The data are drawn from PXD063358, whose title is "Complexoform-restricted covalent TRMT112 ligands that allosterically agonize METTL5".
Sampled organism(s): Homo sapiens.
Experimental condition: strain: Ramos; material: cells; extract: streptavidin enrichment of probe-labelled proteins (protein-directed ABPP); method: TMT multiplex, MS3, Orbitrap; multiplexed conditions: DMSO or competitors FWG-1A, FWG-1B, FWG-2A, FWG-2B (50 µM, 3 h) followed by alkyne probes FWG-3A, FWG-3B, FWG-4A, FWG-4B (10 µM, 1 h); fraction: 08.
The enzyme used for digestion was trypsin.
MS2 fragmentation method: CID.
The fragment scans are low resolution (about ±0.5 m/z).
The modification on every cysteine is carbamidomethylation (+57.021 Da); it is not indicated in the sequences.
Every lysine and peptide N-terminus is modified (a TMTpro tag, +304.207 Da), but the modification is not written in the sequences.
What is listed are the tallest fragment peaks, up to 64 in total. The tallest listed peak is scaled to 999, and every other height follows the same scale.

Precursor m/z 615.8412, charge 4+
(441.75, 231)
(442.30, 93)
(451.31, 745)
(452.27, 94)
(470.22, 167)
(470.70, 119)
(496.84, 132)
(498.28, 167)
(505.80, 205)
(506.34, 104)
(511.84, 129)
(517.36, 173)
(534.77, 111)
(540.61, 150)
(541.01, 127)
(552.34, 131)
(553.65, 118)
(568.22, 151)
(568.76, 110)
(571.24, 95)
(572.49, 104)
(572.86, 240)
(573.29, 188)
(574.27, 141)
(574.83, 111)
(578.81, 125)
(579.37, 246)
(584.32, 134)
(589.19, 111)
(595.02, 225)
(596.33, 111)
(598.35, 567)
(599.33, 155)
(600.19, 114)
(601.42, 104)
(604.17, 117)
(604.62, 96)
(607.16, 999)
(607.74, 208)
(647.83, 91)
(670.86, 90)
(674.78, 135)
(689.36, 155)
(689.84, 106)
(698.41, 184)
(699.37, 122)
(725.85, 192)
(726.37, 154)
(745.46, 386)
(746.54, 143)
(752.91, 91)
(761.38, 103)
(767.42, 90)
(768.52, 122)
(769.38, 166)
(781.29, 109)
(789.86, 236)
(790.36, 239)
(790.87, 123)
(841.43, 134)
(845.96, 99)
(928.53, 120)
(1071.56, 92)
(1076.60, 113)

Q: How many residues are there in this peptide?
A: Residue count: 17.

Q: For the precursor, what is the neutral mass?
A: Neutral mass: 2459.336 Da; formula: (m/z − 1.00728) × 4.

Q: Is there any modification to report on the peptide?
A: No, nothing to report.

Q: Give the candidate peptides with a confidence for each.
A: VLLDHGAGINTHSNEFK
Probability: 99%
Other possibilities: n/a

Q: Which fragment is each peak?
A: 451.31 = y(1) | 452.27 = y(1) M+1 | 517.36 = b(2) | 598.35 = y(2) | 599.33 = y(2) M+1 | 647.83 = b(10)++ | 698.41 = b(11)++ | 725.85 = y(10)++ | 745.46 = b(4) | 746.54 = b(4) M+1 | 761.38 = y(11)++ | 789.86 = y(12)++ | 841.43 = y(4) | 928.53 = y(5)

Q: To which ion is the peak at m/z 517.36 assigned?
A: m/z 517.36, ion b(2), the first 2 residues (VL), charge 1+.